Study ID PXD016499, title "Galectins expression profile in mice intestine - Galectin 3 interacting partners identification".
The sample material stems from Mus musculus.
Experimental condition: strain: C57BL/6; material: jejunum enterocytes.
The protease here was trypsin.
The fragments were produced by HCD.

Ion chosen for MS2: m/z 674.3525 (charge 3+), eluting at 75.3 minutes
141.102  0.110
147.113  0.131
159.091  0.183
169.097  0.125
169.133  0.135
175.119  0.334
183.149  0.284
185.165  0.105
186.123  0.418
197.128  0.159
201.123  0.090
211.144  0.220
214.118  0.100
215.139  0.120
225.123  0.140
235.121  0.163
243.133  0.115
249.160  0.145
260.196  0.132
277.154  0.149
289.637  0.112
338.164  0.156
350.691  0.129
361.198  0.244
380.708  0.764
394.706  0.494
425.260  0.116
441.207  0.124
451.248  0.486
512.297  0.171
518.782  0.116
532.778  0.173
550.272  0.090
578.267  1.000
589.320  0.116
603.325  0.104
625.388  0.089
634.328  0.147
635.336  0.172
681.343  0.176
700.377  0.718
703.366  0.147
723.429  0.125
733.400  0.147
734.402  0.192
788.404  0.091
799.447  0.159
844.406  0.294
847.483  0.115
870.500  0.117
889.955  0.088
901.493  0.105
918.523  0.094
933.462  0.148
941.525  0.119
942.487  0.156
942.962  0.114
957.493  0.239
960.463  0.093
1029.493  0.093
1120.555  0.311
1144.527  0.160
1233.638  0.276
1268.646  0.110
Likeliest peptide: (+26.02)-REEHPLLYLYYEELK
Reliability: likely, 80%
Could also be: something unlisted [unlikely, 20%]
Assignments: y(1) +K (147.113), y(2) +L (260.196), y(5) +YEE (681.343), y(6) +Y (844.406), y(7) +L (957.493), y(8) +Y (1120.555), y(9) +L (1233.638), b(3) +(+26.02)-REE (441.207), b(4) +H (578.267), b(4)(2+) (289.637), b(5)(2+) +P (338.164), b(6) +L (788.404), b(6)(2+) (394.706), b(7) +L (901.493), b(7)(2+) (451.248), b(8)(2+) +Y (532.778), b(9)(2+) +L (589.320), a(4) (550.272)